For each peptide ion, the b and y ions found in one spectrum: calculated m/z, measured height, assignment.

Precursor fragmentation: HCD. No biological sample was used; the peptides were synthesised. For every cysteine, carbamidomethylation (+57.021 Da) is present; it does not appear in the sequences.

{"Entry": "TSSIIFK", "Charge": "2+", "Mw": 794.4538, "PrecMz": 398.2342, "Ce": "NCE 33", "peaks": [[147.113, 43, "y(1)"], [189.087, 19, "b(2)"], [276.119, 1, "b(3)"], [294.181, 100, "y(2)"], [389.203, 1, "b(4)"], [407.265, 41, "y(3)"], [520.349, 9, "y(4)"], [607.381, 30, "y(5)"], [694.413, 22, "y(6)"]]}

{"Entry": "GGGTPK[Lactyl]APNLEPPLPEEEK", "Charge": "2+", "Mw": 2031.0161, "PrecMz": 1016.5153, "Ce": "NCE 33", "peaks": [[147.113, 17, "y(1)"], [273.119, 4, "b(4)"], [631.293, 33, "y(5)"], [641.325, 10, "b(7)"], [841.430, 8, "y(7)"], [938.483, 100, "y(8)"], [1067.526, 4, "y(9)"], [1094.548, 7, "b(11)"], [1391.705, 37, "y(12)"], [1462.742, 8, "y(13)"]]}

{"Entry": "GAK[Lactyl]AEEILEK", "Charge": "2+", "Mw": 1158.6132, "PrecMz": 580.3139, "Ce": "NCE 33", "peaks": [[129.066, 11, "b(2)"], [147.113, 15, "y(1)"], [276.155, 16, "y(2)"], [329.182, 61, "b(3)"], [386.198, 1, "b(7)^2"], [389.239, 27, "y(3)"], [400.219, 4, "b(4)"], [416.227, 1, "y(7)^2"], [502.324, 11, "y(4)"], [516.285, 19, "y(8)^2"], [529.262, 1, "b(5)"], [551.803, 1, "y(9)^2"], [631.366, 14, "y(5)"], [658.304, 2, "b(6)"], [760.409, 40, "y(6)"], [771.388, 7, "b(7)"], [831.446, 100, "y(7)"], [1031.562, 17, "y(8)"]]}